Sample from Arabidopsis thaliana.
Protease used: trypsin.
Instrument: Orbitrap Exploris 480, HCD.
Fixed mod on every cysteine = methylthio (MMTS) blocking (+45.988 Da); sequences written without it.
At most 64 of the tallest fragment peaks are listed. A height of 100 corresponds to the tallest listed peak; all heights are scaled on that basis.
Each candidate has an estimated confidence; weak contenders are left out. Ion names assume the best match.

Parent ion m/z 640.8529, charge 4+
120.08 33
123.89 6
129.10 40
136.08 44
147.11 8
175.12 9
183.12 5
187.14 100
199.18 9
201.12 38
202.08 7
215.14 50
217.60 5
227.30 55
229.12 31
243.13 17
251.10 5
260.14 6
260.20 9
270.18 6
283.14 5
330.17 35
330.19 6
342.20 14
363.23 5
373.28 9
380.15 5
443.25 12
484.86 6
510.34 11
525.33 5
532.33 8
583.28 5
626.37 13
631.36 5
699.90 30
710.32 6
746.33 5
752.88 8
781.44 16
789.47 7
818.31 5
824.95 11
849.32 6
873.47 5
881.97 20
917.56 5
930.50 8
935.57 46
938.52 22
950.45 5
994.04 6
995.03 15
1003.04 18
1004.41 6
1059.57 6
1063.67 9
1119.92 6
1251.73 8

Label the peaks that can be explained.
* 187.14 = y3 2+
* 215.14 = b2
* 935.57 = y8
* 136.08 = imm Y
* 129.10 = y1-H2O
* 201.12 = internal-LD-CO
* 330.17 = b3
* 120.08 = imm F
* 229.12 = internal-LD
* 699.90 = y12 2+
* 938.52 = y16 2+
* 881.97 = y15 2+
* 1003.04 = y17 2+
* 243.13 = internal-LE
* 781.44 = y13 2+
* 342.20 = internal-LDL
* 626.37 = y11 2+
* 443.25 = b4
* 510.34 = y4
* 824.95 = y14 2+
* 1063.67 = y9
* 260.20 = y2
* 373.28 = y3
* 147.11 = y1
* 1251.73 = y11
* 532.33 = y9 2+
* 202.08 = internal-NS
* 260.14 = internal-MK
* 1059.57 = y18 2+
* 251.10 = internal-SY
* 917.56 = y8-H2O

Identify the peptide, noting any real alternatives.
TLDLLELNSYFGMKPTQVHLLK, confident, 99%

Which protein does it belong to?
UDP-sugar pyrophosphorylase (USP, Q9C5I1), residues 202 to 223 (shared; other genes: 3).

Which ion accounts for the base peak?
Identity of m/z 187.14: y3 2+ - the last 3 residues (LLK), charge 2+.

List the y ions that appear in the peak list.
y1, y2, y3, y4, y8, y9, y11, y12, y13, y14, y15, y16, y17 and y18.

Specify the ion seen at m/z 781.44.
For m/z 781.44, the assignment is y13 2+: the last 13 residues (YFGMKPTQVHLLK), charge 2+.